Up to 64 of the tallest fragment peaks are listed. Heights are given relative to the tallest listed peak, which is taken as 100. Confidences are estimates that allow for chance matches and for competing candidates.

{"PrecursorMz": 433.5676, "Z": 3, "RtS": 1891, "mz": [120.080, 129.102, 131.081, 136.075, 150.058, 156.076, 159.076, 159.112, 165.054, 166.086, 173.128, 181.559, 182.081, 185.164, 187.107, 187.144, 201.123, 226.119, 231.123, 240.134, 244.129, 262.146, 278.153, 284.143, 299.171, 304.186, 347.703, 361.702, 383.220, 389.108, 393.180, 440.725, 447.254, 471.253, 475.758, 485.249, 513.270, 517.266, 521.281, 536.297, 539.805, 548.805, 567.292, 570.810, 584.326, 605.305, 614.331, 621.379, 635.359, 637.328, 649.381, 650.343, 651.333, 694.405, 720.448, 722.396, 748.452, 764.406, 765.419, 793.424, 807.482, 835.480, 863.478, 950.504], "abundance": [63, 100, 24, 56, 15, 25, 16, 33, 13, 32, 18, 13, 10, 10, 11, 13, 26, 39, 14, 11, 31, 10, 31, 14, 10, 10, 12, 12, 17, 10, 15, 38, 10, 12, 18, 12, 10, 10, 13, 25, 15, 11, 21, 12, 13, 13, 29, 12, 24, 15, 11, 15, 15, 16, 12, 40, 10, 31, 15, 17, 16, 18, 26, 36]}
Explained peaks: 150.058 y1 +M, 278.153 y2 +K, 393.180 y3 +D, 521.281 y8++, 570.810 y9++ +V, 614.331 y10++ +S, 159.076 b2 +AS, 793.424 b7, 240.134 b3-H2O, 131.081 a2
Shortlist:
  ASVLREHIDKM (probable)
Formula: C55H95N17O17S | Precursor error: -0.2 ppm | Explained intensity: 14% | Cleavages seen: 7 of 10 | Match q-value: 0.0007 | Source protein: Cytoplasmic dynein 1 light intermediate chain 2 (DYNC1LI2, O43237) | Protein's organism: Homo sapiens | Peptide ends: one end was not made by the enzyme

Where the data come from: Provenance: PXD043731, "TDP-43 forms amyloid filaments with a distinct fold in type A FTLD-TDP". The analysed material came from Homo sapiens. Digestion enzyme: chymotrypsin. The fragmentation method was HCD, and the measurements were made on Orbitrap Eclipse.